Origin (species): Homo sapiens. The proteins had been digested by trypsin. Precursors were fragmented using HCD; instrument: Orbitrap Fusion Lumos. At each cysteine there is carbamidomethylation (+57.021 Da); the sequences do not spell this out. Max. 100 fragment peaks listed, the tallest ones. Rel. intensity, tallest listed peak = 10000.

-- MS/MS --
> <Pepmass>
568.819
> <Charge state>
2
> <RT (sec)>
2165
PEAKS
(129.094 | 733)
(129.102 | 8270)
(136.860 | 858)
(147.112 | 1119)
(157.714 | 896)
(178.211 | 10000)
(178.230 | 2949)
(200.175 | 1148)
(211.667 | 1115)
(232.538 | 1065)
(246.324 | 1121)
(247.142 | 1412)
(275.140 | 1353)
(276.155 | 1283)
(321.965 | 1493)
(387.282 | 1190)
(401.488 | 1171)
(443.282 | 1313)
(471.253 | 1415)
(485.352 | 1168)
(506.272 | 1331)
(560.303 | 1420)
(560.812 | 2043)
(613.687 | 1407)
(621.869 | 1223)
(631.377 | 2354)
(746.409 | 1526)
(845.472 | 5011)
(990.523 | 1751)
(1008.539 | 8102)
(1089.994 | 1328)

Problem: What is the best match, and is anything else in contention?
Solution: KYVDK(gg)LEK
Reliability: very high
Could also be: none close

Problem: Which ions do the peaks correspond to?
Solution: y(1)-H2O at 129.102 | y(1) at 147.112 | b(2)-NH3 at 275.140 | y(2) at 276.155 | int DK(gg)L at 471.253 | precursor-NH3^2+ at 560.303 | y(4) at 631.377 | y(5) at 746.409 | y(6) at 845.472 | b(7) at 990.523 | y(7) at 1008.539